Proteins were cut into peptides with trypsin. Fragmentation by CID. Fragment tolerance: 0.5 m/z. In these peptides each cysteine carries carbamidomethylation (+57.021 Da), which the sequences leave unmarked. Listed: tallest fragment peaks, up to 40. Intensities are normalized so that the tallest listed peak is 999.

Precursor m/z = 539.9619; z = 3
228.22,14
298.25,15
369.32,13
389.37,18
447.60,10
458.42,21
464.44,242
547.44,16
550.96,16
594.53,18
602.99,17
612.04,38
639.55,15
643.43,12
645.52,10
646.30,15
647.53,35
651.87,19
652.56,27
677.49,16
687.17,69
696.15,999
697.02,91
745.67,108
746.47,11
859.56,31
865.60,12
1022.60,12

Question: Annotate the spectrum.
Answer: y7 (859.56) | y8 +Y (1022.60) | y10++ +EA (612.04) | y11++ +A (647.53) | y12++ +P (696.15) | y12+++ (464.44) | y13++ +V (745.67) | y12-H2O++ (687.17) | y12-H2O+++ (458.42)

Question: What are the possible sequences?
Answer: KVPAEAYYGIHTLR
Conf.: near certain

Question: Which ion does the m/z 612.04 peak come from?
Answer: The ion y10++ accounts for m/z 612.04: the last 10 residues (EAYYGIHTLR), charge 2+.

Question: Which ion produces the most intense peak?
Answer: m/z 696.15 represents y12++, namely the last 12 residues (PAEAYYGIHTLR), charge 2+.

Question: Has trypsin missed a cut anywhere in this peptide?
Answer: Cleavage did not occur after K1; the total is 1.